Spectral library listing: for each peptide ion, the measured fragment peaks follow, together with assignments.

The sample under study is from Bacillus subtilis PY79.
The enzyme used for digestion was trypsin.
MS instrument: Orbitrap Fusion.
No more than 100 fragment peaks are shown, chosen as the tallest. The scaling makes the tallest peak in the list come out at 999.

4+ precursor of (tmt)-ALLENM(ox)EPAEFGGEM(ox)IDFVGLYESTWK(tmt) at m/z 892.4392
102.055; 56 <Imm-E> / 110.071; 35 / 120.081; 248 <Imm-F> / 136.076; 313 <Imm-Y> / 141.102; 72 <int PA-CO> / 159.092; 79 <Imm-W> /
169.097; 118 <int PA> / 175.119; 32 / 176.160; 58 / 195.078; 35 / 199.071; 36 / 226.082; 31 <int EN-H2O> /
230.170; 390 <cleaved tag> / 233.132; 36 <int M(ox)I-CO> / 235.108; 31 / 244.093; 48 <int EN> / 248.181; 65 / 249.160; 33 /
259.075; 43 <int M(ox)E-H2O> / 259.266; 999 / 261.127; 51 <int M(ox)I> / 262.086; 30 <int NM(ox)> / 265.118; 33 <int YE-CO> / 273.168; 29 <y2-NH3++> /
277.086; 93 <int M(ox)E> / 293.114; 78 <int YE> / 298.140; 175 <int EPA> / 301.208; 91 <b1+> / 304.134; 33 / 312.157; 29 /
334.108; 53 <int GEM(ox)> / 334.177; 32 <int GLY> / 376.154; 66 <int M(ox)ID> / 376.249; 35 / 376.277; 721 <y1+> / 391.129; 135 <int ENM(ox)> /
414.292; 274 <b2+> / 419.195; 30 <int DFVG> / 427.253; 82 / 428.224; 49 / 445.209; 30 <int PAEF> / 450.247; 39 /
461.572; 30 / 463.743; 46 / 469.263; 40 / 475.348; 32 / 476.218; 32 / 483.262; 102 /
491.773; 32 / 499.384; 31 <a3+> / 527.377; 350 <b3+> / 561.356; 58 / 562.357; 557 <y2+> / 628.425; 61 <a4+> /
656.421; 436 <b4+> / 663.402; 196 <y3+> / 673.446; 45 / 688.295; 33 / 689.415; 52 / 707.359; 29 /
714.417; 91 / 732.427; 54 <y4-H2O+> / 737.958; 31 / 742.468; 42 <a5+> / 750.438; 493 <y4+> / 766.312; 34 /
770.464; 526 <b5+> / 826.479; 56 / 832.128; 37 / 835.333; 39 / 844.016; 35 / 853.501; 150 <b6-CH4SO+> /
856.422; 31 / 861.465; 41 <y5-H2O+> / 862.448; 33 <y5-NH3+> / 873.453; 29 / 879.481; 260 <y5+> / 908.537; 47 /
917.502; 396 <b6+> / 944.491; 35 / 954.550; 82 / 971.672; 32 / 982.543; 287 <b7-CH4SO+> / 1015.526; 102 /
1018.549; 126 <a7+> / 1029.516; 130 <b7-NH3+> / 1042.546; 258 <y6+> / 1046.543; 667 <b7+> / 1061.608; 33 / 1063.444; 118 /
1128.607; 31 / 1137.548; 33 / 1167.684; 38 / 1212.652; 260 <y8+> / 1214.641; 64 <b9+> / 1279.670; 32 <b10-CH4SO+> /
1343.679; 93 <b10+> / 1698.177; 38 / 2517.472; 131 / 2675.586; 272
How sure: 99%

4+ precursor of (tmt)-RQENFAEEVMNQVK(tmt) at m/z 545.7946
101.071; 14 <Imm-Q> / 102.055; 23 <Imm-E> / 104.053; 40 <Imm-M> / 110.072; 71 / 120.081; 39 <Imm-F> / 136.076; 53 /
175.119; 11 / 176.160; 12 / 178.234; 15 / 183.113; 14 / 228.135; 13 <int QV> / 230.171; 112 <cleaved tag> /
243.110; 14 <int NQ> / 246.091; 12 <int MN> / 248.182; 37 / 259.268; 266 / 313.245; 16 / 375.274; 17 /
376.277; 414 <y1+> / 386.263; 10 / 447.314; 19 / 458.258; 17 / 473.330; 20 / 475.346; 151 <y2+> /
489.362; 16 / 491.304; 17 / 503.298; 12 / 513.362; 19 / 513.822; 44 / 524.276; 12 /
586.379; 33 <y3-NH3+> / 603.404; 29 <y3+> / 604.394; 14 / 616.810; 19 / 676.426; 23 / 682.410; 35 /
683.396; 11 / 686.395; 36 / 694.327; 53 / 700.422; 20 <y4-NH3+> / 717.448; 35 <y4+> / 739.911; 11 /
740.400; 13 / 757.418; 22 <b4+> / 766.432; 14 / 841.396; 44 / 848.466; 12 / 849.459; 31 /
876.488; 49 <a5+> / 904.491; 52 <b5+> / 920.496; 16 / 932.454; 19 / 947.534; 45 <a6+> / 954.481; 12 /
975.525; 120 <b6+> / 990.523; 41 / 1076.582; 75 / 1090.684; 39 / 1104.566; 395 <b7+> / 1181.604; 29 /
1205.614; 232 <a8+> / 1215.600; 34 <b8-H2O+> / 1216.585; 10 <b8-NH3+> / 1233.609; 999 <b8+> / 1286.672; 59 / 1294.700; 31 /
1304.682; 72 <a9+> / 1314.667; 38 <b9-H2O+> / 1332.675; 275 <b9+> / 1407.790; 19 / 1463.720; 48 <b10+> / 1577.763; 37 <b11+> /
1594.793; 11 / 1634.930; 33 / 1688.797; 21 <b12-NH3+>
How sure: 99%

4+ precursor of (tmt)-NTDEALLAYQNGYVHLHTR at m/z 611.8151
101.071; 36 <Imm-Q> / 102.055; 29 <Imm-E> / 110.071; 71 <Imm-H> / 120.081; 53 / 136.076; 365 <Imm-Y> / 157.134; 29 <int AL-CO> /
173.092; 33 / 175.119; 72 <y1+> / 176.160; 16 / 178.230; 50 / 181.097; 57 / 183.149; 21 /
185.129; 28 <int AL> / 199.181; 21 <int LL-CO> / 207.113; 82 <int AY-CO> / 226.119; 21 / 227.176; 17 <int LL> / 230.170; 125 <cleaved tag> /
235.108; 19 <int AY> / 244.093; 27 / 244.130; 20 / 248.181; 21 / 251.150; 26 <int HL> / 259.269; 332 /
260.124; 19 / 276.167; 63 <y2+> / 292.130; 47 <int YQ> / 301.115; 15 / 336.120; 28 / 344.214; 40 <b1+> /
345.169; 18 / 376.277; 148 / 380.688; 24 / 381.723; 16 <y6++> / 396.199; 27 <y3-NH3+> / 407.157; 25 /
413.227; 168 <y3+> / 419.157; 33 / 445.263; 34 <b2+> / 464.178; 15 / 473.330; 40 / 487.273; 15 /
489.362; 27 / 505.320; 26 / 526.311; 176 <y4+> / 528.260; 27 / 546.274; 19 / 560.289; 235 <b3+> /
572.248; 16 / 574.342; 35 / 576.351; 17 / 590.988; 18 / 601.795; 20 / 604.304; 48 <y10-NH3++> /
614.370; 17 / 617.311; 62 / 646.346; 33 <y5-NH3+> / 653.376; 25 / 661.338; 81 <a4+> / 663.370; 407 <y5+> /
665.869; 29 / 677.824; 18 / 683.283; 31 / 685.411; 33 / 687.426; 43 / 689.333; 616 <b4+> /
732.375; 143 <a5+> / 734.908; 46 / 742.357; 22 <b5-H2O+> / 756.441; 23 / 759.367; 18 / 760.370; 999 <b5+> /
762.439; 167 <y6+> / 773.379; 34 / 780.376; 28 / 788.473; 15 / 816.469; 135 / 838.941; 15 /
845.459; 86 <a6+> / 873.454; 596 <b6+> / 908.433; 16 / 925.501; 63 <y7+> / 934.411; 16 / 935.538; 15 /
963.536; 30 / 982.524; 345 <y8+> / 986.537; 31 <b7+> / 1037.479; 19 / 1065.587; 54 / 1080.531; 16 /
1097.552; 391 / 1189.590; 32 / 1208.586; 244 / 1225.614; 150 / 1331.732; 135 / 1388.674; 111 /
1444.817; 56 / 1459.715; 76 / 1557.900; 30 / 1572.798; 23
How sure: 90%

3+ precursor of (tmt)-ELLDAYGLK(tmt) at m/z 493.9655
102.055; 39 <Imm-E> / 110.072; 48 / 119.049; 26 / 120.081; 36 / 132.102; 34 / 136.076; 501 <Imm-Y> /
143.118; 42 / 162.092; 20 / 169.134; 14 / 173.129; 20 / 176.160; 32 / 182.093; 17 /
188.160; 14 / 197.129; 46 / 200.642; 23 / 201.124; 11 <int LD-CO> / 207.113; 19 / 221.093; 16 <int YG> /
229.119; 10 <int LD> / 230.171; 194 <cleaved tag> / 233.129; 14 / 243.135; 71 / 245.184; 11 <y2++> / 248.182; 61 /
259.264; 499 / 275.176; 10 / 303.224; 13 / 331.219; 112 <a1+> / 331.256; 11 / 344.214; 34 /
359.214; 138 <b1+> / 359.252; 10 <y1-NH3+> / 375.274; 13 / 376.277; 500 <y1+> / 393.235; 12 / 433.298; 13 /
444.304; 40 <a2+> / 445.262; 41 / 458.780; 16 / 472.298; 212 <b2+> / 473.257; 146 / 473.330; 77 /
489.361; 162 <y2+> / 499.346; 29 / 527.341; 68 / 545.380; 11 / 546.383; 509 <y3+> / 557.388; 22 <a3+> /
584.364; 11 / 585.383; 133 <b3+> / 586.341; 41 / 596.363; 139 / 602.409; 13 / 603.405; 26 /
614.373; 221 / 615.367; 11 / 628.424; 18 / 677.368; 12 / 681.452; 12 / 685.381; 17 /
699.409; 13 / 699.462; 36 / 700.410; 999 <b4+> / 709.447; 86 <y4+> / 727.457; 62 / 728.343; 16 /
743.452; 45 <a5+> / 771.447; 351 <b5+> / 822.452; 13 / 828.501; 12 / 829.450; 13 / 856.500; 31 /
886.542; 14 / 888.558; 16 / 906.514; 17 <a6+> / 934.509; 31 <b6+> / 969.487; 10 / 991.531; 50 <b7+> /
1816.024; 15
How sure: 99%

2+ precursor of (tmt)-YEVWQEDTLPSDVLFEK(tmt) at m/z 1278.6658
110.071; 19 / 120.081; 36 <Imm-F> / 136.076; 15 <Imm-Y> / 159.092; 34 <Imm-W> / 176.160; 54 / 178.231; 95 /
185.093; 11 <int PS> / 188.160; 49 / 213.088; 10 / 229.167; 14 / 230.171; 424 <cleaved tag> / 248.181; 11 /
259.266; 999 / 282.109; 17 <int PSD-H2O> / 284.125; 14 / 290.151; 57 / 298.119; 14 / 300.120; 79 <int PSD> /
315.146; 18 <int WQ> / 328.114; 10 / 355.126; 10 <int QED-H2O> / 365.240; 93 <a1+> / 371.193; 43 / 373.137; 12 <int QED> /
376.277; 204 <y1+> / 393.235; 147 <b1+> / 399.188; 58 <int PSDV> / 403.234; 39 / 456.175; 15 / 457.159; 10 /
484.277; 14 / 487.310; 13 <y2-H2O+> / 494.282; 142 <a2+> / 505.320; 125 <y2+> / 512.274; 32 <int PSDVL> / 521.276; 21 /
522.278; 696 <b2+> / 593.351; 128 <a3+> / 620.356; 21 / 621.346; 343 <b3+> / 652.389; 190 <y3+> / 659.340; 17 <int PSDVLF> /
741.447; 31 / 763.437; 22 / 765.473; 123 <y4+> / 779.431; 79 <a4+> / 807.426; 153 <b4+> / 824.455; 36 /
864.541; 103 <y5+> / 907.490; 32 <a5+> / 934.481; 13 / 935.486; 135 <b5+> / 979.569; 24 <y6+> / 1005.525; 20 /
1036.537; 12 <a6+> / 1063.574; 10 / 1064.528; 73 <b6+> / 1066.609; 18 <y7+> / 1145.645; 23 <y8-H2O+> / 1151.449; 11 /
1162.532; 13 <b7-NH3+> / 1163.654; 193 <y8+> / 1179.555; 191 <b7+> / 1216.131; 11 / 1236.582; 30 / 1252.606; 25 <a8+> /
1262.592; 33 <b8-H2O+> / 1276.733; 16 <y9+> / 1280.601; 67 <b8+> / 1365.693; 12 <a9+> / 1375.687; 15 <b9-H2O+> / 1377.783; 18 <y10+> /
1393.686; 31 <b9+> / 1523.284; 12 / 1983.612; 13
How sure: 99%

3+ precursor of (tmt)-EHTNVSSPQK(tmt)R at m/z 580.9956
110.072; 145 <Imm-H> / 156.077; 18 / 158.137; 41 / 175.120; 97 <y1+> / 176.160; 46 / 188.160; 36 /
216.099; 19 <int TN> / 221.104; 20 <int HT-H2O> / 226.119; 16 <int PQ> / 230.171; 249 <cleaved tag> / 239.115; 38 <int HT> / 248.182; 62 /
259.269; 855 / 267.110; 22 / 277.151; 14 / 317.259; 56 / 331.219; 75 <a1+> / 334.173; 50 /
338.147; 19 / 359.214; 150 <b1+> / 383.211; 23 / 468.279; 82 <a2+> / 472.347; 23 / 496.274; 170 <b2+> /
515.353; 36 <y2-NH3+> / 532.250; 15 / 551.316; 25 / 553.296; 26 / 569.327; 39 <a3+> / 570.996; 25 /
579.312; 95 <b3-H2O+> / 583.380; 26 <int PQK(tmt)> / 597.323; 108 <b3+> / 599.365; 20 / 600.407; 19 / 601.391; 24 /
614.351; 18 <y9-H2O++> / 626.385; 17 / 639.343; 16 / 643.412; 30 <y3-NH3+> / 648.332; 23 / 665.359; 38 /
682.887; 28 <y10-H2O++> / 683.379; 74 <y10-NH3++> / 686.398; 15 / 693.354; 134 <b4-H2O+> / 697.459; 53 / 711.366; 327 <b4+> /
740.465; 185 <y4-NH3+> / 757.492; 126 <y4+> / 773.430; 16 / 774.422; 31 / 774.913; 22 / 782.439; 77 <a5+> /
782.927; 30 / 784.492; 17 / 792.432; 106 / 810.435; 99 <b5+> / 827.498; 49 <y5-NH3+> / 844.524; 82 <y5+> /
871.523; 21 / 872.505; 15 / 879.456; 76 <b6-H2O+> / 897.469; 52 <b6+> / 914.530; 83 <y6-NH3+> / 931.556; 183 <y6+> /
948.477; 15 / 956.504; 21 <a7+> / 966.488; 47 <b7-H2O+> / 969.518; 20 / 984.500; 31 <b7+> / 986.542; 36 /
1013.598; 20 <y7-NH3+> / 1030.625; 83 <y7+> / 1070.566; 24 / 1087.585; 59 / 1127.641; 61 <y8-NH3+> / 1144.668; 165 <y8+> /
1207.626; 32 / 1224.645; 85 / 1228.691; 28 <y9-NH3+> / 1245.716; 225 <y9+> / 1336.674; 18 / 1347.739; 20 /
1353.687; 32 / 1382.776; 193 <y10+> / 1390.691; 23 / 1407.705; 86 / 1424.729; 163 / 1426.725; 126 /
1493.808; 26 / 1511.815; 71 / 1535.821; 22 / 1539.835; 30 / 1552.840; 33 / 1565.838; 230 /
1582.853; 725 / 1696.952; 33 / 1722.973; 116 / 1740.983; 999 <precursor+>
How sure: 99%